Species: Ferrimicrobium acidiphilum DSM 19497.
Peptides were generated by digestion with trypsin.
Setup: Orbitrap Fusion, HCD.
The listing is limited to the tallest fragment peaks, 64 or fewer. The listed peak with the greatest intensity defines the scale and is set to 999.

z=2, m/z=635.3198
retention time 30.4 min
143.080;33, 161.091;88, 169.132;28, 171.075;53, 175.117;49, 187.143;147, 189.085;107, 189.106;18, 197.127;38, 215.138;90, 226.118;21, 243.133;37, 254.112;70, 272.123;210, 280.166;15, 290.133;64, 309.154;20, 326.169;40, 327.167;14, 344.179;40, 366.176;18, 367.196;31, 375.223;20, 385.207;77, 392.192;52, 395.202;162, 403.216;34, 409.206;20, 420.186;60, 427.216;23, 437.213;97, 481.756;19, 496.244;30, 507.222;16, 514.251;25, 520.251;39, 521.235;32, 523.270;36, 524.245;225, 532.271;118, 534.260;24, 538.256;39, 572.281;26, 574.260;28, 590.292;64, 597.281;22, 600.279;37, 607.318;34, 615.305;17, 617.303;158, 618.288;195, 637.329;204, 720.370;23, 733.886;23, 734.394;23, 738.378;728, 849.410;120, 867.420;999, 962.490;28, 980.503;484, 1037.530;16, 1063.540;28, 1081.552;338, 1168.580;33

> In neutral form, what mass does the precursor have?
Applying (m/z − 1.00728) × 2 yields 1268.625 Da.

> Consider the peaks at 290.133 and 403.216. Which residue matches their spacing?
Gap 113.083: leucine or isoleucine (L/I), residue mass 113.084.

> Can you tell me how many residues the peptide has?
11 residues.

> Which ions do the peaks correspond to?
175.12 is y1; 395.20 is y3; 524.25 is y4; 637.33 is y5; 738.38 is y6; 867.42 is y7; 980.50 is y8; 1081.55 is y9; 1168.58 is y10; 189.09 is b2; 290.13 is b3; 403.22 is b4; 507.22 is y4-NH3; 720.37 is y6-H2O; 849.41 is y7-H2O; 962.49 is y8-H2O; 481.76 is y8-H2O^2+; 1063.54 is y9-H2O; 171.08 is b2-H2O; 272.12 is b3-H2O; 385.21 is b4-H2O; 514.25 is b5-H2O; 615.31 is b6-H2O; 161.09 is a2; 375.22 is a4; 187.14 is int TL-CO; 197.13 is int TL-H2O; 215.14 is int TL; 243.13 is int LE; 326.17 is int TLE-H2O; 344.18 is int TLE

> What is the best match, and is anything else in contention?
TSTLETIEGYR, 99%

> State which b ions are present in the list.
b2, b3 and b4.

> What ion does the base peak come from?
Identity of m/z 867.420: y7 - the last 7 residues (ETIEGYR), charge 1+.

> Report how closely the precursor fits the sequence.
m/z (calc) = 635.3197; error = +0.2 ppm.